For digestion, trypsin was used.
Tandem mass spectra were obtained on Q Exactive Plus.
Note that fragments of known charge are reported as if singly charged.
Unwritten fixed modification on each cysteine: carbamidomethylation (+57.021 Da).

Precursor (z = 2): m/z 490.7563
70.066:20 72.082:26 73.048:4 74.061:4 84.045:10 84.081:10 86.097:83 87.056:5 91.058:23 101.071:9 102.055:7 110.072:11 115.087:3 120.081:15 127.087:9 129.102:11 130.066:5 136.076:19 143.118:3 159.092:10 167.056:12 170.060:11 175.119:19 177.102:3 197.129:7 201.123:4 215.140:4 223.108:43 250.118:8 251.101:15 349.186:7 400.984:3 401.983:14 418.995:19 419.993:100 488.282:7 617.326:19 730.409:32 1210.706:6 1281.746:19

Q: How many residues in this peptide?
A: The peptide has 8 residues.

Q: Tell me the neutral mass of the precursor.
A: First m/z − 1.00728, then × 2: 979.498 Da.

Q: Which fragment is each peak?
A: immonium E-H2O at 84.05, immonium L/I at 86.10, immonium E at 102.06, immonium Y at 136.08, y1+ at 175.12, a2+ at 223.11, b2+ at 251.10, y4+ at 488.28, y5+ at 617.33, y6+ at 730.41

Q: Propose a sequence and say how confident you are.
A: SYLEELAR
Est. probability: 99%